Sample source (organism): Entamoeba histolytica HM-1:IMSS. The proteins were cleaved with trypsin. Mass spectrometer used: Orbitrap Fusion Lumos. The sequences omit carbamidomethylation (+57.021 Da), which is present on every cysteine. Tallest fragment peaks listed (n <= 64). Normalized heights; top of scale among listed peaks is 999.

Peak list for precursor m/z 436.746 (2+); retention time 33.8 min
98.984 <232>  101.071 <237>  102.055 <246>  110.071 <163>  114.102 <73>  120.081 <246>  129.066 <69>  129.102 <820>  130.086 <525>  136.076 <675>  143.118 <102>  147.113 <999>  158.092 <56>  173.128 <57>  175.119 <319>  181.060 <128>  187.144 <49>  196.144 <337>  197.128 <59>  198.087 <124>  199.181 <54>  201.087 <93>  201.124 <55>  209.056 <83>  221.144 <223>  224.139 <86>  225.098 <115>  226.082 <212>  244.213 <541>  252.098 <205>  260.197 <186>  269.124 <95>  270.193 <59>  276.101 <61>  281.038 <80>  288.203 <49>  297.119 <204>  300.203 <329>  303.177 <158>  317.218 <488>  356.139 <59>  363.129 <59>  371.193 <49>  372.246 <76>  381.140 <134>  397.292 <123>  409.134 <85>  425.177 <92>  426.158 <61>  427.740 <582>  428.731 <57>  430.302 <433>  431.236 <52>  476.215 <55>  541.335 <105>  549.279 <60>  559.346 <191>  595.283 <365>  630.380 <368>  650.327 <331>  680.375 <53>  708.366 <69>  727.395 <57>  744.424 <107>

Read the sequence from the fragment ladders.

For the precursor at m/z 436.746 in charge state 2+, the neutral mass is 871.477 Da.

We read the y series from the C-terminus, starting from water plus a proton (19.018):
y1 147.113: +128.095 = K
y2 260.197: +113.084 = L/I
y3 317.218: +57.021 = G
y4 430.302: +113.084 = L/I
y5 559.346: +129.044 = E
y6 630.380: +71.034 = A
y7 744.424: +114.044 = N
Intact peptide (MH+) less the final y ion: 128.06 = Q

Sequence matched: QNAELGIK (theoretical mass 871.476 Da). The steps do not tell L from I, so the letters chosen there are not shown by the ladders.

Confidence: 0.99
What each peak is:
- y1, 147.113
- y1-H2O, 129.102
- precursor-H2O 2+, 427.740
- y1-NH3, 130.086
- y3, 317.218
- y4, 430.302
- y6, 630.380
- b6-H2O, 595.283
- immonium E, 102.055
- a1, 101.071
- b2-NH3, 226.082
- b3-NH3, 297.119
- y5, 559.346
- y2, 260.197
- b2-H2O, 225.098
- y7, 744.424
- y5-H2O, 541.335
- int(AE), 201.087
- b4-H2O, 425.177
- b7-H2O, 708.366
- b4-NH3, 426.158
- y7-NH3, 727.395
- int(AELG), 371.193